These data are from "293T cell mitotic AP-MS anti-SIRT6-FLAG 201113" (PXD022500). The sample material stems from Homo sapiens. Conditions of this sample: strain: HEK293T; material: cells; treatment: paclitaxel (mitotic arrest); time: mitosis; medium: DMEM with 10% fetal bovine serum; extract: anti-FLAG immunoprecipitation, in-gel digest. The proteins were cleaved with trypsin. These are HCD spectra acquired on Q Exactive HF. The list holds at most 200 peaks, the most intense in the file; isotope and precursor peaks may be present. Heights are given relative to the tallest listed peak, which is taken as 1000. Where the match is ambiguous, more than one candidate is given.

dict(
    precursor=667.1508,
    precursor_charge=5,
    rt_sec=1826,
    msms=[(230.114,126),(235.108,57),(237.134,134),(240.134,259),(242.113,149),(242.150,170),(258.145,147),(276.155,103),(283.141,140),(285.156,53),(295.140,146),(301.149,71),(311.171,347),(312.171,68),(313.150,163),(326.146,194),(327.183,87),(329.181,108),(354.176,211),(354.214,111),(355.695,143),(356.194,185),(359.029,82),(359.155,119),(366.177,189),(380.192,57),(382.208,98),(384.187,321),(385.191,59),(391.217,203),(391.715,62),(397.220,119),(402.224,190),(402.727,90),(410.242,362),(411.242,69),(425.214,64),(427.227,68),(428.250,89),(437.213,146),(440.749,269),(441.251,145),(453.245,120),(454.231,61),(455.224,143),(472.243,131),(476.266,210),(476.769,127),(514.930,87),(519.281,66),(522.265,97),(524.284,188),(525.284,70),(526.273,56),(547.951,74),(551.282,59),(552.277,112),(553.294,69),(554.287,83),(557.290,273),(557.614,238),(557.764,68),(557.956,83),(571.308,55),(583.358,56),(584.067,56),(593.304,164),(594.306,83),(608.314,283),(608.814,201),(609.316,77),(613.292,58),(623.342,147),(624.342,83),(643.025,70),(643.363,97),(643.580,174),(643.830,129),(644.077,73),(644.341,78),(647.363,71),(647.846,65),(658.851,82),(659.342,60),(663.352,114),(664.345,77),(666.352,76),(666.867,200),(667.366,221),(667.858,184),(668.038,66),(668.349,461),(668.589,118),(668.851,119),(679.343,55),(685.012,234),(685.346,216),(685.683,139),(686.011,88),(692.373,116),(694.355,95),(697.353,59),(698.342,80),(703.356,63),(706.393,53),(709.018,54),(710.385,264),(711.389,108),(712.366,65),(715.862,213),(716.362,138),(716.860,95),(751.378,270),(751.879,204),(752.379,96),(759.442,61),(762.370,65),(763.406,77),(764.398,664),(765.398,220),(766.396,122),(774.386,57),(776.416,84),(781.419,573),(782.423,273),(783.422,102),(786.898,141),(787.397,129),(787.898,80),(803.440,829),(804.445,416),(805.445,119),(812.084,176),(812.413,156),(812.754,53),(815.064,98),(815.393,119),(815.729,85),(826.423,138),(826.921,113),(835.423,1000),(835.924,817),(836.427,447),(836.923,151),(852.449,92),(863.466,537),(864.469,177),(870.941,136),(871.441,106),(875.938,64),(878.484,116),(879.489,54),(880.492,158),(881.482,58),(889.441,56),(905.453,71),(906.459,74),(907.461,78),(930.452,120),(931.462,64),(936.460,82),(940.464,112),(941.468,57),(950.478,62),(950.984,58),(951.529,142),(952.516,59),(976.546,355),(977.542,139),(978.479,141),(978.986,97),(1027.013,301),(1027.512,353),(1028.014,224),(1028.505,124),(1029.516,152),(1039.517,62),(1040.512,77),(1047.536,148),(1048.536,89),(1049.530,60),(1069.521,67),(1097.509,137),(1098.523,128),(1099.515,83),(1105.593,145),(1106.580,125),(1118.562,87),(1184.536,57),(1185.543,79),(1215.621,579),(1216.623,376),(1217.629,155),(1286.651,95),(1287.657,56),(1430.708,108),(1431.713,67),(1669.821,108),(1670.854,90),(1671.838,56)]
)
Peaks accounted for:
- internal-SAA, 230.114
- internal-AAP, 240.134
- internal-PGS, 242.113
- b2, 242.150
- y2-H2O, 258.145
- y2, 276.155
- internal-PAGG, 283.141
- internal-GGAV, 285.156
- b3-H2O, 311.171
- b3-H2O iso1, 312.171
- internal-APGS, 313.150
- b3, 329.181
- internal-PAGGA, 354.176
- y6-NH3++, 380.192
- internal-PGSAA, 384.187
- internal-PGSAA iso1, 385.191
- b4-H2O, 410.242
- b4-H2O iso1, 411.242
- b4, 428.250
- internal-PAGGAV, 453.245
- internal-PAAGSA, 455.224
- y4, 519.281
- y10-NH3++, 551.282
- y17+++, 557.290
- y11++, 608.314
- y11++ iso1, 608.814
- y11++ iso2, 609.316
- y12++, 643.830
- y5, 647.363
- y22+++, 685.012
- y22+++ iso1, 685.346
- y22+++ iso2, 685.683
- b8-H2O, 692.373
- b8, 710.385
- b8 iso1, 711.389
- y14++, 715.862
- y14++ iso1, 716.362
- y14++ iso2, 716.860
- y15++, 751.378
- y15++ iso1, 751.879
- y15++ iso2, 752.379
- b9-H2O, 763.406
- y6, 776.416
- b9, 781.419
- b9 iso1, 782.423
- b9 iso2, 783.422
- y16++, 786.898
- y16++ iso1, 787.397
- y16++ iso2, 787.898
- y17-H2O++, 826.423
- y17-H2O++ iso1, 826.921
- y17++, 835.423
- y17++ iso1, 835.924
- y17++ iso2, 836.427
- y17++ iso3, 836.923
- y18++, 870.941
- y18++ iso1, 871.441
- b10, 880.492
- y7, 905.453
- y19++, 906.459
- b11, 951.529
- y21++, 978.479
- y21++ iso1, 978.986
- y22++, 1027.013
- y22++ iso1, 1027.512
- y22++ iso2, 1028.014
- y9-H2O, 1029.516
- y9, 1047.536
- y9 iso1, 1048.536
- y9 iso2, 1049.530
- y10, 1118.562
- y11, 1215.621
- y11 iso1, 1216.623
- y11 iso2, 1217.629
- y12, 1286.651
- y12 iso1, 1287.657
- y14, 1430.708
- y14 iso1, 1431.713
- y17, 1669.821
Suggested sequence: (cam)-LASVPAGGAVAVSAAPGSAAPAAGSAPAAAEEKKDEK (70%)
Precursor neutral mass: 3330.718 Da